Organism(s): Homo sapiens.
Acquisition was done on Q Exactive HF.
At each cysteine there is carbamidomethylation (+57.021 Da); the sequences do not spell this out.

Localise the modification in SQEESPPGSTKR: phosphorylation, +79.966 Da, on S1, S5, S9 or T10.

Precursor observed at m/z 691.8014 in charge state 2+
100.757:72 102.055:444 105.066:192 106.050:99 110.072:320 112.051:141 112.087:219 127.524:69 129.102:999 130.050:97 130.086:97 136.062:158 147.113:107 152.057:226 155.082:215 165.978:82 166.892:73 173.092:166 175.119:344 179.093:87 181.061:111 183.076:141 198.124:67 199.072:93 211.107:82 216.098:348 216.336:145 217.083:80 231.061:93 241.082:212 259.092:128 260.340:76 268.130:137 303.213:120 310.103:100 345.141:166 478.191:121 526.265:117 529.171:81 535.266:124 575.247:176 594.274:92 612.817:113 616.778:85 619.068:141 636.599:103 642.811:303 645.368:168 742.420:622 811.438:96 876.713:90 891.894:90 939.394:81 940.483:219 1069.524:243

Assigned site S5: SQEES[+79.9663]PPGSTKR. The assignment to S5 agrees with b2 at 216.098 and b3 at 345.141, while the assignment to S1 does not. The signal assigned to y6 at 645.368 and y7 at 742.420 is compatible with S5 and not with S9. The assignment to S5 agrees with y6 at 645.368 and y7 at 742.420, while the assignment to T10 does not.

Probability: 99%
Fragment assignments:
m/z 102.06: Imm-E
m/z 112.09: Imm-R-NH3
m/z 175.12: y1
m/z 199.07: b2-NH3
m/z 216.10: b2
m/z 303.21: y2
m/z 345.14: b3
m/z 535.27: y10-H3PO4^2+
m/z 575.25: y10-H2O^2+
m/z 642.81: p-H3PO4^2+
m/z 645.37: y6
m/z 742.42: y7
m/z 811.44: y8-H3PO4
m/z 940.48: y9-H3PO4
m/z 1069.52: y10-H3PO4